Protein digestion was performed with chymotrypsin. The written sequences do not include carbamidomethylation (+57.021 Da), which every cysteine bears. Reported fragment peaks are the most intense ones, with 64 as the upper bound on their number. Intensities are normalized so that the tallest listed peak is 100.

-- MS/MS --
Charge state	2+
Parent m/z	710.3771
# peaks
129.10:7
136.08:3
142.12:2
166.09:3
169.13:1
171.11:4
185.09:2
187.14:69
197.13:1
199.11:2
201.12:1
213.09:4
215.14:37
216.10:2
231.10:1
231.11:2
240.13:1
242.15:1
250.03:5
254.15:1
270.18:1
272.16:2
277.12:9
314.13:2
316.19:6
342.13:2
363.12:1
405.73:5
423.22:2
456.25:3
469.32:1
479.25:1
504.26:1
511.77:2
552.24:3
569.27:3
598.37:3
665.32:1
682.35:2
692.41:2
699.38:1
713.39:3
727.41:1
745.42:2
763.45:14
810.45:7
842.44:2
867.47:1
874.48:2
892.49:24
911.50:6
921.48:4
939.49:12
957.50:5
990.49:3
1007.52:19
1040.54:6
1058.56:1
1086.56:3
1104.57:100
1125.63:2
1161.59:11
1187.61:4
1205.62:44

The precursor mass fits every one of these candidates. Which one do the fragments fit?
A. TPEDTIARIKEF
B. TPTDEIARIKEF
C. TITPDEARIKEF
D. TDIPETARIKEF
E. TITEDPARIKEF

C

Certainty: near certain
Peak identities: {"166.09": "y1", "171.11": "int. TP-CO", "185.09": "int. PD-CO", "187.14": "a2", "197.13": "b2-H2O", "199.11": "int. TP", "213.09": "int. PD", "215.14": "b2", "277.12": "y2-H2O", "314.13": "int. TPD", "316.19": "b3", "342.13": "int. PDE", "423.22": "y3", "469.32": "int. ARIK", "504.26": "y8++", "569.27": "int. PDEAR", "682.35": "int. PDEARI", "692.41": "y5", "763.45": "y6", "874.48": "y7-H2O", "892.49": "y7", "990.49": "y8-NH3", "1007.52": "y8", "1086.56": "y9-H2O", "1104.57": "y9", "1125.63": "b10", "1187.61": "y10-H2O", "1205.62": "y10"}